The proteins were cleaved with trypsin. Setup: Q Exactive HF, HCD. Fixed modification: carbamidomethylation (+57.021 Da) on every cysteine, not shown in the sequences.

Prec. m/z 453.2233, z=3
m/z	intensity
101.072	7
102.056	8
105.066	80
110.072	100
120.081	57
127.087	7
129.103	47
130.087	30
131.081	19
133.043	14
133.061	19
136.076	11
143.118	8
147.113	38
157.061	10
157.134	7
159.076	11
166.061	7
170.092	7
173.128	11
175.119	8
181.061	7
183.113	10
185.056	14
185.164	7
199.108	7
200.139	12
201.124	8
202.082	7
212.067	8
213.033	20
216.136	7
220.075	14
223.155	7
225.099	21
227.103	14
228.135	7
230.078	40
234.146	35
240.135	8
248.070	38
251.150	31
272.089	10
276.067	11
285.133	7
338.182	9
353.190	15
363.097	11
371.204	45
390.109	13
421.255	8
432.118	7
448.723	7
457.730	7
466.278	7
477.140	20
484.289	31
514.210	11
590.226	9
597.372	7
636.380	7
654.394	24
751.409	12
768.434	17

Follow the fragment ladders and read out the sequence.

The precursor m/z of 453.2233 at charge 3+ translates to a neutral mass of 1356.648 Da.

With water plus a proton (19.018) as the starting point, the y ladder from the C-terminus reads:
y1 147.113: +128.095 = K
y2 234.146: +87.033 = S
y3 371.204: +137.058 = H
y4 484.289: +113.085 = L/I
y5 597.372: +113.083 = L/I
y6 654.394: +57.022 = G
y7 768.434: +114.040 = N
What remains between the final y ion and the whole peptide (MH+)? 589.22 = residues left unassigned

b series (read from the N-terminus; start 1.007, a proton):
b2 248.070: +247.063 = a gap that fits C(+57.02) + S (order open)
b3 363.097: +115.027 = D
b4 477.140: +114.043 = N
b5 590.226: +113.086 = L/I

The steps fix [247.063]DNLNGLLHSK, where a mass stands for residues that they leave open. I and L are not distinguished.

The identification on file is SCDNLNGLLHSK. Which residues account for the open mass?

The gap of 247.063 is SC(+57.02), calculated 247.063.
The whole peptide comes to 1356.646 Da, against 1356.648 measured.

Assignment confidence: very strong
Explained peaks:
ion	m/z
y1	147.11
y2	234.15
y3	371.20
y4	484.29
y5	597.37
y6	654.39
y7	768.43
b2	248.07
b3	363.10
b4	477.14
b5	590.23
y1-H2O	129.10
y1-NH3	130.09
y2-H2O	216.14
y3-H2O	353.19
y4-H2O	466.28
y6-H2O	636.38
y7-NH3	751.41
a2	220.08
internal-NL-CO	200.14
internal-DN-CO	202.08
internal-LH-CO	223.16
internal-HS	225.10
internal-NL	228.14
internal-DN	230.08
internal-LH	251.15
internal-CD	276.07
internal-LHS	338.18
internal-CDN	390.11
internal-GLLH	421.26
imm(H)	110.07
imm(C(cam))	133.04